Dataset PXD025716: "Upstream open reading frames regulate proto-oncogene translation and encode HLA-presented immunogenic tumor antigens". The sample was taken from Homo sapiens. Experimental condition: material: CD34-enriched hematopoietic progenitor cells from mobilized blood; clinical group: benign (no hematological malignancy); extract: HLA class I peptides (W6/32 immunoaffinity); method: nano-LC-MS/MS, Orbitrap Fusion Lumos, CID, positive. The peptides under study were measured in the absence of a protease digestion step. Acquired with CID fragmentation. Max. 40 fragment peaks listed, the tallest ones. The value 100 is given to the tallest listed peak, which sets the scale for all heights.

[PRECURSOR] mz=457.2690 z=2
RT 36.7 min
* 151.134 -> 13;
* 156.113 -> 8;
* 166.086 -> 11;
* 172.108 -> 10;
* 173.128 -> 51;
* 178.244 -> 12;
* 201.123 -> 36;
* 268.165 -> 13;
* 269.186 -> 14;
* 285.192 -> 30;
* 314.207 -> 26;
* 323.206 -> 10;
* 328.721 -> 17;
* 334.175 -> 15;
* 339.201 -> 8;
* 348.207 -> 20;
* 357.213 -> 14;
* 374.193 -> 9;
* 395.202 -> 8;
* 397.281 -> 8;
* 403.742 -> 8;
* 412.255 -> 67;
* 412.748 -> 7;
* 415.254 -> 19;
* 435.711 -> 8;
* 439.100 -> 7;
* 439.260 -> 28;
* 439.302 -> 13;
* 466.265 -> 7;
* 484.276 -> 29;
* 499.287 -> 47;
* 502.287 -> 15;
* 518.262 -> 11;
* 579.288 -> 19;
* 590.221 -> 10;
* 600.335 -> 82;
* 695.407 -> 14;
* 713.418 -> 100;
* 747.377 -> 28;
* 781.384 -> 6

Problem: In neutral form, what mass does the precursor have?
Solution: That works out to 912.523 Da: (m/z − 1.00728) × 2.

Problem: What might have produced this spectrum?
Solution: SLLTSPPKA (strong)

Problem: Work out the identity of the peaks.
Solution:
a2+	173.128
b2+	201.123
b3+	314.207
PPK internal	323.206
y7-H2O++	348.207
y7++	357.213
b8-H2O++	403.742
y4+	412.255
b8++	412.748
b4+	415.254
b5-H2O+	484.276
y5+	499.287
b5+	502.287
y6+	600.335
y7-H2O+	695.407
y7+	713.418

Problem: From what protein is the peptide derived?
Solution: E3 ubiquitin-protein ligase TRIP12 (TRIP12, Q14669), residues 938 to 946.

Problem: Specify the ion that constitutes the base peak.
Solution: The peak at m/z 713.418 is assigned to y7+, which represents the last 7 residues (LTSPPKA), charge 1+.